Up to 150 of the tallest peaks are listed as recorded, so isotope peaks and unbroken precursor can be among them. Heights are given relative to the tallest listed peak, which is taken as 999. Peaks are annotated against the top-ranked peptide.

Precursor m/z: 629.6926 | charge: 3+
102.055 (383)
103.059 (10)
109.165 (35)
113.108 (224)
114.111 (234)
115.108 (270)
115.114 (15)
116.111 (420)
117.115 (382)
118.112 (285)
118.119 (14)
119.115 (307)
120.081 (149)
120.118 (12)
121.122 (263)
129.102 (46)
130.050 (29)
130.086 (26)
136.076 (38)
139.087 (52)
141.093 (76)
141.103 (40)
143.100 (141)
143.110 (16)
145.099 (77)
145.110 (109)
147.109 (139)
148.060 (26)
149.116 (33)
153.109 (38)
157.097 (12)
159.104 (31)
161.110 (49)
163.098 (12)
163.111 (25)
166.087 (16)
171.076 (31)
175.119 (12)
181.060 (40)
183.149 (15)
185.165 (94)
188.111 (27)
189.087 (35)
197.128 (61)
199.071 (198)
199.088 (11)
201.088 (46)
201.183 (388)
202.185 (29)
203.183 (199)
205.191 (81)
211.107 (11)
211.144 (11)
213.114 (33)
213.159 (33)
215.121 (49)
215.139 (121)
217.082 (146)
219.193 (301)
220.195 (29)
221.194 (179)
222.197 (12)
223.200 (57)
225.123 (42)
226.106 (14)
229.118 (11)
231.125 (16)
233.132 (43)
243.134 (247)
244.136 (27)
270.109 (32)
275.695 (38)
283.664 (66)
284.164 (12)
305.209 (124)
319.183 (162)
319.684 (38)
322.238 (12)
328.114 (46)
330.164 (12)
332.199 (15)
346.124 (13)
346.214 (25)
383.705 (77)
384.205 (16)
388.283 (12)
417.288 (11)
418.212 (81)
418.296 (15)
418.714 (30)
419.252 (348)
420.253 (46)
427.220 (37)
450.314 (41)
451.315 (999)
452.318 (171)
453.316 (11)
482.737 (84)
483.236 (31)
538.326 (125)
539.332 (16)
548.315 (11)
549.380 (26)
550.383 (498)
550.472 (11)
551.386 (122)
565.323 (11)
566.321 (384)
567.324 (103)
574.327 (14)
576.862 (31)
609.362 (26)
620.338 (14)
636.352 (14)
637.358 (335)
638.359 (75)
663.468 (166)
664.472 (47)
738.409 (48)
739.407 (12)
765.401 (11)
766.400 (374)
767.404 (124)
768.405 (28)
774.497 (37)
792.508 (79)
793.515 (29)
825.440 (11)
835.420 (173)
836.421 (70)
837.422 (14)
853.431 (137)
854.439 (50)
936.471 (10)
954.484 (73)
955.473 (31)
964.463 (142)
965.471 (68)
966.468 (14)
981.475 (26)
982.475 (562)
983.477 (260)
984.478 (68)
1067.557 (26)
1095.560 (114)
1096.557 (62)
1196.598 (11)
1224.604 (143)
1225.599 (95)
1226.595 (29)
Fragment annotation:
y1	451.315
y2	550.383
y2(2+)	275.695
y3	663.468
y4	792.508
b1	419.252
b2	566.321
b3	637.358
b4	766.400
b5	853.431
b6	982.475
b7	1095.560
b8	1224.604
y4-H2O	774.497
b2-H2O	548.315
b5-H2O	835.420
b6-H2O	964.463
a2	538.326
a3	609.362
a4	738.409
a5	825.440
a6	954.484
a7	1067.557
a8	1196.598
internal LV-CO	185.165
internal ES-CO	189.087
internal ES-H2O	199.071
internal AE	201.088
internal LV	213.159
internal EL-CO	215.139
internal ES	217.082
internal EL-H2O	225.123
internal EL	243.134
internal ESE-H2O	328.114
internal SEL	330.164
internal ESE	346.124
immonium E	102.055
whole tag	305.209
tag reporter	113.108
tag reporter	114.111
tag reporter	115.108
tag reporter	115.114
tag reporter	116.111
tag reporter	117.115
tag reporter	118.112
tag reporter	118.119
tag reporter	119.115
tag reporter	120.118
tag reporter	121.122
immonium E isotope	103.059
internal EL isotope	244.136
b1 isotope	420.253
y1 isotope	452.318
a2 isotope	539.332
y2 isotope	551.386
b2 isotope	567.324
b3 isotope	638.359
y3 isotope	664.472
a4 isotope	739.407
b4 isotope	767.404
b4 2nd isotope	768.405
y4 isotope	793.515
b5-H2O isotope	836.421
b5-H2O 2nd isotope	837.422
b5 isotope	854.439
b6-H2O isotope	965.471
b6-H2O 2nd isotope	966.468
b6 isotope	983.477
b6 2nd isotope	984.478
b7 isotope	1096.557
b8 isotope	1225.599
b8 2nd isotope	1226.595
Potential peptides:
- (+304.21)-NFAESELELVK(+304.21), probability 99%
Mods: an iTRAQ 8-plex tag on the N-terminus and an iTRAQ 8-plex tag on K11 | Molecular formula: C71[13C]14H139N19[15N]2O26 | Monoisotopic mass: 1886.0611 Da | Precursor error: -2.7 ppm | Explained intensity: 73% | Cleavages seen: 10 of 10 | Species: Microcystis aeruginosa | Termini: one end was not made by the enzyme | Stretches of unproven order: none

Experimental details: The sample was obtained from Microcystis aeruginosa. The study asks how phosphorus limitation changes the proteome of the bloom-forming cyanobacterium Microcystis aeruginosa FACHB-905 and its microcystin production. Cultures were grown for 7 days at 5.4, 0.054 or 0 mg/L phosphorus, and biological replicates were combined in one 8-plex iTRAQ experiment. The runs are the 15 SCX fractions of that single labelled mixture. Conditions of this sample: strain: FACHB-905; material: cells; medium: BG-11 with varied phosphorus; time: 7 days; mixed conditions: phosphorus 5.4 mg/L (2 replicates), 0.054 mg/L (3 replicates), 0 mg/L (3 replicates); fraction: SCX fraction 6. The protein sample was treated with trypsin for digestion. MS/MS on Q Exactive HF, fragmentation by HCD.